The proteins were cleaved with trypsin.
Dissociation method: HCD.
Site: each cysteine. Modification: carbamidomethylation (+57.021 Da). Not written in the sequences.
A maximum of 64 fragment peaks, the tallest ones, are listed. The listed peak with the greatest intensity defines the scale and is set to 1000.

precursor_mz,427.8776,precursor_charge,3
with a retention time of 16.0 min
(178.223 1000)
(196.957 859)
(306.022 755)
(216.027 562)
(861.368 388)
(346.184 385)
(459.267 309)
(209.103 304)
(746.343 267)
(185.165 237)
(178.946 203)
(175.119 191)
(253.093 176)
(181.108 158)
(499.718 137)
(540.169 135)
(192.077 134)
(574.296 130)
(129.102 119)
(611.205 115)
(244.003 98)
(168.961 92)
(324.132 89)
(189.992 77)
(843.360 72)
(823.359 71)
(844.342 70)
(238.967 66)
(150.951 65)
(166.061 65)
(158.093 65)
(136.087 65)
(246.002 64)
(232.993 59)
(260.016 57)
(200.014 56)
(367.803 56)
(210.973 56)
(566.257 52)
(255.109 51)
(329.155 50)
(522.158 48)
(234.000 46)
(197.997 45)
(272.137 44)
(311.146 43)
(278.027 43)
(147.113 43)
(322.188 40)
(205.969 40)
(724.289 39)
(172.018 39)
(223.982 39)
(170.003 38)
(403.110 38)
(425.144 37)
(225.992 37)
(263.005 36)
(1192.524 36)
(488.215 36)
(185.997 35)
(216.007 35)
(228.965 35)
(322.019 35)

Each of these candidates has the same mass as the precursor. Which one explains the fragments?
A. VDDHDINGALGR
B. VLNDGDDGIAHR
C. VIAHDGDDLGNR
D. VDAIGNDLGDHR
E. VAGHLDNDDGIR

Option C.

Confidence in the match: almost certain
Fragment matches: y1-17 158.093, y1 175.119, a2 185.165, y2-17 272.137, internal IAH 322.188, internal AHD 324.132, y3-17 329.155, y3 346.184, internal DGDD 403.110, internal HDGD 425.144, y4 459.267, y9(2+) 499.718, y5 574.296, y7 746.343, b8 823.359, y8-18 843.360, y8-17 844.342, y8 861.368